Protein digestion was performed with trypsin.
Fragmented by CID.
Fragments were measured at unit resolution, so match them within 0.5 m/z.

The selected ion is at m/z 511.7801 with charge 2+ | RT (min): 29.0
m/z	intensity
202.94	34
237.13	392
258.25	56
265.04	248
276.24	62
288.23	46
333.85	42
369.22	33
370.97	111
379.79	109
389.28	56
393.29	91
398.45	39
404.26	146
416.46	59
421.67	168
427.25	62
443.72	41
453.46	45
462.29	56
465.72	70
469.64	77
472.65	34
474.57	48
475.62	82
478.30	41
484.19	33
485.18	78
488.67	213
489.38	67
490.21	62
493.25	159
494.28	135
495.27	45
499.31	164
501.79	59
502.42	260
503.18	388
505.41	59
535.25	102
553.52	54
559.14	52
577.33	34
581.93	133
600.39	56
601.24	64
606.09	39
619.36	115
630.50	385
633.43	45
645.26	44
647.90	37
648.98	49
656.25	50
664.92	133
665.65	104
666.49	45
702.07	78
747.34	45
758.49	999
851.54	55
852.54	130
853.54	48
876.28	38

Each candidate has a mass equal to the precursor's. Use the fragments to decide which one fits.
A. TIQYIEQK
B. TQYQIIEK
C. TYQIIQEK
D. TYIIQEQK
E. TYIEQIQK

C.

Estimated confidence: highly likely, 90%
Identified fragments: 276.24 is y2, 404.26 is y3, 630.50 is y5, 758.49 is y6, 379.79 is y6^2+, 265.04 is b2, 393.29 is b3, 619.36 is b5, 258.25 is y2-H2O, 499.31 is y4-H2O, 370.97 is y6-H2O^2+, 237.13 is a2, 478.30 is a4, 503.18 is prec-H2O^2+